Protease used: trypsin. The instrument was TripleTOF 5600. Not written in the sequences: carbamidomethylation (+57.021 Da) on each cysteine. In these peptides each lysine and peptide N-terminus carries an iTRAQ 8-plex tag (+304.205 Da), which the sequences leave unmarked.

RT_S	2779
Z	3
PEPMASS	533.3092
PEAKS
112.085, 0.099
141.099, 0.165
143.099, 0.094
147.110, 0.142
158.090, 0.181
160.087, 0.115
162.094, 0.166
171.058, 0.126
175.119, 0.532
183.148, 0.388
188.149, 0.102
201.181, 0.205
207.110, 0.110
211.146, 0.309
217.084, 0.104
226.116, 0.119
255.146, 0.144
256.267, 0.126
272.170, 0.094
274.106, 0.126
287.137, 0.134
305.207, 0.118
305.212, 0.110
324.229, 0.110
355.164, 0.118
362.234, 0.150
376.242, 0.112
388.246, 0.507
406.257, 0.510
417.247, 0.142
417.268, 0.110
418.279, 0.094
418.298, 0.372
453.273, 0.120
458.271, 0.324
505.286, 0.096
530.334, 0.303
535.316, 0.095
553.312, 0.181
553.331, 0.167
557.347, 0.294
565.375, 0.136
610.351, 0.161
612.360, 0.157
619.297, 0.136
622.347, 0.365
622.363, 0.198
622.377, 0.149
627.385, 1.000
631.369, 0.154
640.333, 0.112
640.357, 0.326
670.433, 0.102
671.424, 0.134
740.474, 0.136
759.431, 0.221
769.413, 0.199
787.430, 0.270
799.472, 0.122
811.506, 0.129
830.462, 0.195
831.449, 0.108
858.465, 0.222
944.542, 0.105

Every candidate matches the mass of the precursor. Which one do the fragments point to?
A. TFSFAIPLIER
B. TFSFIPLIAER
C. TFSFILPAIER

Result: A, TFSFAIPLIER. Totals of matched b and y ions: 11 for A, 6 for B and 7 for C.

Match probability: 99%
Ions assigned: 627.385 (y5); 175.119 (y1); 406.257 (b1); 183.148 (internal IP-CO); 622.347 (b3-H2O); 640.357 (b3); 211.146 (internal IP); 530.334 (y4); 787.430 (b4); 858.465 (b5); 759.431 (a4); 769.413 (b4-H2O); 158.090 (y1-NH3); 553.331 (b2); 610.351 (y5-NH3); 612.360 (a3); 417.247 (y3); 740.474 (y6); 287.137 (y2-NH3); 811.506 (y7); 799.472 (parent^2+); 453.273 (internal PLIE); 324.229 (internal IPL); 305.212 (cleaved tag); 535.316 (b2-H2O)